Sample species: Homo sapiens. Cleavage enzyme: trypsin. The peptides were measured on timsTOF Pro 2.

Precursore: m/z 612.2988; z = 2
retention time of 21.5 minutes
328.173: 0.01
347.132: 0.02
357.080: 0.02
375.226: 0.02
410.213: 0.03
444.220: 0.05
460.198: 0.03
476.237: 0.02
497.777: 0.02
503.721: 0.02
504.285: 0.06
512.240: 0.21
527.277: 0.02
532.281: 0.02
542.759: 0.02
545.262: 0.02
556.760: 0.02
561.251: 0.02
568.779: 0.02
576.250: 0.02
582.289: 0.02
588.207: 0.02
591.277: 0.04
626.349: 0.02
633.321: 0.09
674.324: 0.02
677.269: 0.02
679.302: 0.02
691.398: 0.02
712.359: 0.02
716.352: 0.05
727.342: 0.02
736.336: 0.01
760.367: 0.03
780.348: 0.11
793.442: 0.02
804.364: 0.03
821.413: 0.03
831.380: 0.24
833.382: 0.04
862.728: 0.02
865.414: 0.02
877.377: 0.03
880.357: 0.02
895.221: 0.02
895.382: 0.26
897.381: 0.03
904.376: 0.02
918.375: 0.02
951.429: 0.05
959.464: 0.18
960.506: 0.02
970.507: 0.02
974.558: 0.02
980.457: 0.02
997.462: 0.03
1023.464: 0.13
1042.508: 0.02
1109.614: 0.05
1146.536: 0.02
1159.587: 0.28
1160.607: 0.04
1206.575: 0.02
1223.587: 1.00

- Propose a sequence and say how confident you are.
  {"SLKDM[Oxidation]EESIR": 0.99}

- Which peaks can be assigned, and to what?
  1223.587 [precursor], 895.382 [y7], 831.380 [y7-CH4SO], 512.240 [y8++], 1023.464 [y8], 780.348 [y6], 633.321 [y5], 504.285 [y4], 716.352 [y6-CH4SO], 591.277 [b5], 877.377 [y7-H2O], 460.198 [b8-NH3++], 568.779 [y9++], 375.226 [y3], 527.277 [b5-CH4SO], 918.375 [b8-H2O], 503.721 [y8-NH3++]

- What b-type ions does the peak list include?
  b5.